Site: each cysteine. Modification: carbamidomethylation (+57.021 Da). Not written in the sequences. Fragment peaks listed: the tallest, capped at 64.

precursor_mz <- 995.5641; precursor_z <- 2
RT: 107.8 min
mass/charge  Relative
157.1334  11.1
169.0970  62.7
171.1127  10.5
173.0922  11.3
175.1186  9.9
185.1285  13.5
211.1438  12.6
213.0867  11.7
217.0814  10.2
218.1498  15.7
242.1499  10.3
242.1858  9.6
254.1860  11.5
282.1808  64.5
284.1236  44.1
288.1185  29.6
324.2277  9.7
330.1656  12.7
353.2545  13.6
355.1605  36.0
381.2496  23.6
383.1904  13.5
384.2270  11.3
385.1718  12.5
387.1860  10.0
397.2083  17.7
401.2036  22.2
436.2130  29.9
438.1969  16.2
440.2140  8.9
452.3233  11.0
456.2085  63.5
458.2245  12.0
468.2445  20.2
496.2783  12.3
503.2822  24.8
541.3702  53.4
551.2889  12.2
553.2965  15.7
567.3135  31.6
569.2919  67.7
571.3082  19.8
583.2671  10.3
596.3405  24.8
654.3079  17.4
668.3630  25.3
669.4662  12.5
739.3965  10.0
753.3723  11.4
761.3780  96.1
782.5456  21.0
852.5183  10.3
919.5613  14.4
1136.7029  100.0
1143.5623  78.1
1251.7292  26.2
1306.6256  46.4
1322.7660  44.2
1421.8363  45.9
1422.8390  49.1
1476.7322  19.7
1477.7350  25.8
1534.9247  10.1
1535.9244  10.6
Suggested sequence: TADPAIVADPAADLKPLLKA
Est. probability: 0.99
Modifications: none
Share of listed intensity explained: 57%
Backbone bonds with an ion: 12 of 19
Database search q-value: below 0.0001
Protein's organism: Ruegeria pomeroyi
Annotated peaks: 173.0922: b2 | 218.1498: y2 | 282.1808: internal PAI | 284.1236: internal ADP | 288.1185: b3 | 324.2277: internal PLL | 355.1605: internal ADPA | 381.2496: internal PAIV | 383.1904: internal VADP | 385.1718: b4 | 397.2083: internal DPAI | 438.1969: b5-H2O | 452.3233: internal LKPL | 456.2085: b5 | 468.2445: internal PAADL | 541.3702: y5 | 567.3135: internal PAIVAD | 569.2919: b6 | 596.3405: internal PAADLK | 668.3630: b7 | 669.4662: y6 | 739.3965: b8 | 782.5456: y7 | 1136.7029: y11 | 1251.7292: y12 | 1322.7660: y13 | 1421.8363: y14 | 1422.8390: y14 M+1 | 1534.9247: y15 | 1535.9244: y15 M+1
Apparently also in the isolation window: AISELGIYPAVDPLDSSSR (2+), giving 175.1186: y1 | 185.1285: b2 | 401.2036: b4 | 436.2130: y4 | 571.3082: b6 | 761.3780: y7 | 1143.5623: y11 | 1306.6256: y12 | 1476.7322: y14

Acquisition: Species listed for the study: Alteromonas macleodii and Ruegeria pomeroyi DSS-3. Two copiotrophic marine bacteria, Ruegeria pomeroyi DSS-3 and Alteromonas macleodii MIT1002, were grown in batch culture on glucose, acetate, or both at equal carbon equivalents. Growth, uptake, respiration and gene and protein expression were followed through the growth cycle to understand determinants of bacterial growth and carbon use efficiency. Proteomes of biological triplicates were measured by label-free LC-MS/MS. Sample details: strain: DSS-3; material: cells; medium: glucose + acetate. Digested with trypsin. What were the spectra measured on? Orbitrap Fusion.